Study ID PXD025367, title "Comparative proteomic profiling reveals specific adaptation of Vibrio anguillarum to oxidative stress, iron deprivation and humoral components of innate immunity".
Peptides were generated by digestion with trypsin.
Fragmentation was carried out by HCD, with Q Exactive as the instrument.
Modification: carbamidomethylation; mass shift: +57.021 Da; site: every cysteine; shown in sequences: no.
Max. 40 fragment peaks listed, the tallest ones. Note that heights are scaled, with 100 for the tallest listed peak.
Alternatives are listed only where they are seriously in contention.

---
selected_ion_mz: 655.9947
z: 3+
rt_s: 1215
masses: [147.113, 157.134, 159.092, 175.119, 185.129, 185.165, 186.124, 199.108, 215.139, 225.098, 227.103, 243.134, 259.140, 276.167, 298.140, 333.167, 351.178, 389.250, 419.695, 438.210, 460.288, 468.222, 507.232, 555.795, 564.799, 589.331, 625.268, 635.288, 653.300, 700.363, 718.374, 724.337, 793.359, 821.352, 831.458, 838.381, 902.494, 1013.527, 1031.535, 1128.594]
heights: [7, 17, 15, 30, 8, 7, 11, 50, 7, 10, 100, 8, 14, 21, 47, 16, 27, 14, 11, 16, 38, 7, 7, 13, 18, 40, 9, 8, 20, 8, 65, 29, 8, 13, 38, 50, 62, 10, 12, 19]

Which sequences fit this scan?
{"NVHSSQANPEAIEEAITR": 0.99}

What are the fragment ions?
175.119: y1 +R
276.167: y2 +T
389.250: y3 +I
460.288: y4 +A
589.331: y5 +E
718.374: y6 +E
831.458: y7 +I
902.494: y8 +A
1031.535: y9 +E
1128.594: y10 +P
564.799: y10++
351.178: b3 +NVH
438.210: b4 +S
653.300: b6 +SQ
724.337: b7 +A
838.381: b8 +N
419.695: b8++
468.222: b9++ +P
259.140: y2-NH3
700.363: y6-H2O
1013.527: y9-H2O
555.795: y10-H2O++
333.167: b3-H2O
507.232: b5-H2O
635.288: b6-H2O
821.352: b8-NH3
186.124: a2
157.134: int AI-CO
185.129: int AI
199.108: int PE-CO
215.139: int IT
225.098: int HS
227.103: int PE
243.134: int IE
298.140: int PEA

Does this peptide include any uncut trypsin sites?
No missed cleavages.

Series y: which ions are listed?
y1, y2, y3, y4, y5, y6, y7, y8, y9 and y10.

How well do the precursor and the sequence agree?
The calculated value is m/z 655.9923, and the resulting error is +3.6 ppm.

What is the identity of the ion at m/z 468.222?
m/z 468.222 is due to b9++, that is, the first 9 residues (NVHSSQANP), charge 2+.